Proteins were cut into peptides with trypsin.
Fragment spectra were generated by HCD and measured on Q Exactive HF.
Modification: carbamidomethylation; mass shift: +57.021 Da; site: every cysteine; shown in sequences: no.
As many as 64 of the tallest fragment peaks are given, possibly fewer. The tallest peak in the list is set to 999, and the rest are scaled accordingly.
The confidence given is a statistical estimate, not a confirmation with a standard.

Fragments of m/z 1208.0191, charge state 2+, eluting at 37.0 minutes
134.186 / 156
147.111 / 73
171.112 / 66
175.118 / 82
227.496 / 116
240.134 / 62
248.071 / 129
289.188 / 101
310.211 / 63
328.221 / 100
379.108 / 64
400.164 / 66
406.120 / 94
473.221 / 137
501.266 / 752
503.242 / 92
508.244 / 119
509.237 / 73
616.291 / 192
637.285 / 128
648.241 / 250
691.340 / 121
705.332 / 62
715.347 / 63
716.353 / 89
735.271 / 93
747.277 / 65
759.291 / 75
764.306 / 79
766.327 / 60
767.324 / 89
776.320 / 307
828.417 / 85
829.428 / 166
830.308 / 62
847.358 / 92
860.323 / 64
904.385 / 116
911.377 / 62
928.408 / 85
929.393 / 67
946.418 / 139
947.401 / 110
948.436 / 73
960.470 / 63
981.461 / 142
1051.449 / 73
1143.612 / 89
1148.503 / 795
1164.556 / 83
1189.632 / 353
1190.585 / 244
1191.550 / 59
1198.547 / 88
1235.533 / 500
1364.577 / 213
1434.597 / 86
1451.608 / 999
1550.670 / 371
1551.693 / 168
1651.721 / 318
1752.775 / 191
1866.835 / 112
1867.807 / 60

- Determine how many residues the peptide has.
  22 amino acid residues.

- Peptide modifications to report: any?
  No, none.

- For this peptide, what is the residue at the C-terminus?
  Lysine, written K.

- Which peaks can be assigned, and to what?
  {"y1 +K": 147.11, "y3 +AA": 289.19, "y5 +PD": 501.27, "y6 +D": 616.29, "y7 +C": 776.32, "y8 +Q": 904.39, "y10 +PF": 1148.50, "y11 +S": 1235.53, "y13 +SE": 1451.61, "y14 +V": 1550.67, "y15 +T": 1651.72, "y16 +T": 1752.78, "y17 +N": 1866.84, "b2 +GI": 171.11, "b7": 764.31, "b10 +TVS": 1051.45, "b13 +ESP": 1364.58, "y7-NH3": 759.29, "y13-NH3": 1434.60, "y14-NH3(2+)": 767.32, "b3-H2O": 240.13, "b4-H2O": 400.16, "b7-NH3": 747.28, "b9-H2O": 946.42, "b9-NH3": 947.40, "int(SC)": 248.07, "int(SCM)": 379.11, "int(CMN)": 406.12, "int(PFQCD)": 648.24}

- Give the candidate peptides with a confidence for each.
  #1 GISCMNTTVSESPFQCDPDAAK [0.99]